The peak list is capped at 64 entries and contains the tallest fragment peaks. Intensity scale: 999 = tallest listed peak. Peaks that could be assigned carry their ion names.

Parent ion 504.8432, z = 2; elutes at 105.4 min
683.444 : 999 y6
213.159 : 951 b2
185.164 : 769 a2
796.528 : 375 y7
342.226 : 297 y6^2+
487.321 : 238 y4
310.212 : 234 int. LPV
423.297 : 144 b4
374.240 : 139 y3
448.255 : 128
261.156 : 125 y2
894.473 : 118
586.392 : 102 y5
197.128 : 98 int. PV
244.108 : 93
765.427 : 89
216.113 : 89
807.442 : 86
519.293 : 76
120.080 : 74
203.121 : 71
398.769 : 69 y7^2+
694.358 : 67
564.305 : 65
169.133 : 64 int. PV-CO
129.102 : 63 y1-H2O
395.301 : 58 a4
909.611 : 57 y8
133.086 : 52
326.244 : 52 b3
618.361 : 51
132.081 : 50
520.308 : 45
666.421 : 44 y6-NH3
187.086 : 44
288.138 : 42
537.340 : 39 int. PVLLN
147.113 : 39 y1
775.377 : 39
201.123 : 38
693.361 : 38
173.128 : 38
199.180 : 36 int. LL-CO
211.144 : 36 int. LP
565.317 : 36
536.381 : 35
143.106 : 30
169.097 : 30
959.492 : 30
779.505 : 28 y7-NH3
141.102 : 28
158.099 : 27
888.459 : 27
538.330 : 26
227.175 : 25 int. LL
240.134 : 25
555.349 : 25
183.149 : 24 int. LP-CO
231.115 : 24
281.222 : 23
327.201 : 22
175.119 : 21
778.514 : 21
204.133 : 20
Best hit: VLLPVLLNK - confident
Calculated mass: 1007.6743 Da
Share of listed intensity explained: 73%
Cleavages seen: 8 of 8
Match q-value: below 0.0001
Species: Homo sapiens
Measured neutral mass: 1007.672 Da
Order taken from the database: none

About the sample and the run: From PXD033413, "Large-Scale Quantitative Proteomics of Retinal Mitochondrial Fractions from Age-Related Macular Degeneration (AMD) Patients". Sample source (organism): Homo sapiens. Experimental condition: material: retinal pigment epithelium, organelle-enriched fraction; clinical group: early AMD (Minnesota Grading System stage 2). Protease used: trypsin. Tandem mass spectra were obtained on Orbitrap Fusion Lumos.